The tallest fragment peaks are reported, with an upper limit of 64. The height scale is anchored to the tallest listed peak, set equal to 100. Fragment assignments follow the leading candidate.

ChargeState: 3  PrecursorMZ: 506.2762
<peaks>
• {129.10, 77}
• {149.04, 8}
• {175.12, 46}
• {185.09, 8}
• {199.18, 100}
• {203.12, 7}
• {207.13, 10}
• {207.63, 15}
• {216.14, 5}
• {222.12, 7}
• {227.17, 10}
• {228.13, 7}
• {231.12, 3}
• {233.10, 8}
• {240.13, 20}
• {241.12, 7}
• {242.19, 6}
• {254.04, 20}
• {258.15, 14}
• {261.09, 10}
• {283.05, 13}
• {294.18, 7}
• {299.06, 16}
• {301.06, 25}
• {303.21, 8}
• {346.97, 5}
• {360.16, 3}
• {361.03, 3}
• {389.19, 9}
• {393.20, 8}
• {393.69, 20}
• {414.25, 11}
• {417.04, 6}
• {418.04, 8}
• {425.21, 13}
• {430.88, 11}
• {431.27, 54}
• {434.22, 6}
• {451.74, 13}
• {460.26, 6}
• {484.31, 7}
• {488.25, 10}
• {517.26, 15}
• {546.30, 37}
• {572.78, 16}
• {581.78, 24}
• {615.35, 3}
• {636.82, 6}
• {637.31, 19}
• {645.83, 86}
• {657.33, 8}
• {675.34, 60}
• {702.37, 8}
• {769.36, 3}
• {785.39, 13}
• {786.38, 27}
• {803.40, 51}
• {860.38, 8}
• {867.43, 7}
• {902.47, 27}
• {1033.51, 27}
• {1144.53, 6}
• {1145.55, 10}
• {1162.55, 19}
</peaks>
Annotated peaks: y1 +R = 175.12, y2 +K = 303.21, y3 +Q = 431.27, y3++ = 216.14, y4 +D = 546.30, y5 +E = 675.34, y6 +Q = 803.40, y7 +V = 902.47, y7++ = 451.74, y8 +M = 1033.51, y8++ = 517.26, y9 +E = 1162.55, y9++ = 581.78, y10++ +K = 645.83, y10+++ = 430.88, y11++ +I = 702.37, b2 +LI = 227.17, b4 +KE = 484.31, b5 +M = 615.35, y3-NH3 = 414.25, y3-NH3++ = 207.63, y5-H2O = 657.33, y6-H2O = 785.39, y6-NH3 = 786.38, y6-H2O++ = 393.20, y6-NH3++ = 393.69, y9-H2O = 1144.53, y9-H2O++ = 572.78, y10-H2O++ = 636.82, y10-NH3++ = 637.31, a2 = 199.18, MV-CO internal = 203.12, VQ internal = 228.13, MV internal = 231.12, EM-CO internal = 233.10, KE-H2O internal = 240.13, IK internal = 242.19, KE internal = 258.15, EM internal = 261.09, EMV internal = 360.16, KEM internal = 389.19, KEMV internal = 488.25
Best candidate: LIKEMVQEDQKR
How sure: 99%
Mass error: -0.8 ppm | Share of listed intensity explained: 76% | Protein match: ADP-ribosylation factor-binding protein GGA1 (GGA1, Q9UJY5) | Protein positions: 196-207 | Protein's organism: Homo sapiens | Stretches of unproven order: none

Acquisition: The sample was obtained from Homo sapiens. The protease used was trypsin. Fragmentation by HCD.